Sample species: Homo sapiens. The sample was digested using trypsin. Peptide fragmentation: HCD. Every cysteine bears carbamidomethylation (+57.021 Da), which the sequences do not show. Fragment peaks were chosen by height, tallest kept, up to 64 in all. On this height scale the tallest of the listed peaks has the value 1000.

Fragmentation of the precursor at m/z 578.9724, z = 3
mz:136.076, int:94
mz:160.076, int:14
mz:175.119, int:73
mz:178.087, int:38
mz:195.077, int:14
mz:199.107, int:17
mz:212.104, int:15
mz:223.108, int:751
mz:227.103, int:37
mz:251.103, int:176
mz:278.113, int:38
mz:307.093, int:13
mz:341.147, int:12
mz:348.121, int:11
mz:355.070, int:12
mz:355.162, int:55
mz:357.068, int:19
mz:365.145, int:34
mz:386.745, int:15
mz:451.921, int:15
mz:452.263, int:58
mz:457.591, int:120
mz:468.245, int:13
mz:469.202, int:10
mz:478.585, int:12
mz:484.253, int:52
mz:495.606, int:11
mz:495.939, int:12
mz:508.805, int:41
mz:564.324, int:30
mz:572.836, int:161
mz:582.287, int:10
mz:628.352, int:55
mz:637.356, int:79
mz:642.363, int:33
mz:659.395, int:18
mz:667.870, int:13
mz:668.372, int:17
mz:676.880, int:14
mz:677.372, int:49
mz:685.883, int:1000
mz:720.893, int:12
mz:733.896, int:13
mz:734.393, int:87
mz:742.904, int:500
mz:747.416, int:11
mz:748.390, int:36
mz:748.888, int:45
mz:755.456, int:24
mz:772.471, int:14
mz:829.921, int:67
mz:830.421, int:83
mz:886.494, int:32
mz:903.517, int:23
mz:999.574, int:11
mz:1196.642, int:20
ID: SYNPEQIMLSAAVRR
Posterior probability: 0.99
Mods: none | Calculated monoisotopic mass: 1733.8883 Da | Precursor error: +4.1 ppm | Matched intensity: 88% | Bond coverage: 9 of 14 | Protein match: Glycerophosphodiester phosphodiesterase domain-containing protein 5 (GDPD5, Q8WTR4) | Residues: 527-541
Marked peaks:
mz:136.076, int:94, ann:Y immonium
mz:160.076, int:14, ann:none
mz:175.119, int:73, ann:y1
mz:178.087, int:38, ann:none
mz:195.077, int:14, ann:none
mz:199.107, int:17, ann:int. PE-CO
mz:212.104, int:15, ann:int. NP
mz:223.108, int:751, ann:a2
mz:227.103, int:37, ann:int. PE
mz:251.103, int:176, ann:b2
mz:278.113, int:38, ann:int. YN
mz:307.093, int:13, ann:none
mz:341.147, int:12, ann:int. NPE
mz:348.121, int:11, ann:b3-NH3
mz:355.070, int:12, ann:none
mz:355.162, int:55, ann:int. PEQ
mz:357.068, int:19, ann:none
mz:365.145, int:34, ann:b3
mz:386.745, int:15, ann:y7++
mz:451.921, int:15, ann:none
mz:452.263, int:58, ann:y8++
mz:457.591, int:120, ann:y12+++
mz:468.245, int:13, ann:int. PEQI
mz:469.202, int:10, ann:int. NPEQ
mz:478.585, int:12, ann:none
mz:484.253, int:52, ann:none
mz:495.606, int:11, ann:y13+++
mz:495.939, int:12, ann:y13+++ isotope
mz:508.805, int:41, ann:y9++
mz:564.324, int:30, ann:y10-NH3++
mz:572.836, int:161, ann:y10++
mz:582.287, int:10, ann:none
mz:628.352, int:55, ann:y11-H2O++
mz:637.356, int:79, ann:y11++
mz:642.363, int:33, ann:y6-NH3
mz:659.395, int:18, ann:y6
mz:667.870, int:13, ann:none
mz:668.372, int:17, ann:none
mz:676.880, int:14, ann:y12-H2O++
mz:677.372, int:49, ann:y12-NH3++
mz:685.883, int:1000, ann:y12++
mz:720.893, int:12, ann:none
mz:733.896, int:13, ann:y13-H2O++
mz:734.393, int:87, ann:y13-NH3++
mz:742.904, int:500, ann:y13++
mz:747.416, int:11, ann:none
mz:748.390, int:36, ann:none
mz:748.888, int:45, ann:none
mz:755.456, int:24, ann:y7-NH3
mz:772.471, int:14, ann:none
mz:829.921, int:67, ann:none
mz:830.421, int:83, ann:none
mz:886.494, int:32, ann:y8-NH3
mz:903.517, int:23, ann:y8
mz:999.574, int:11, ann:y9-NH3
mz:1196.642, int:20, ann:none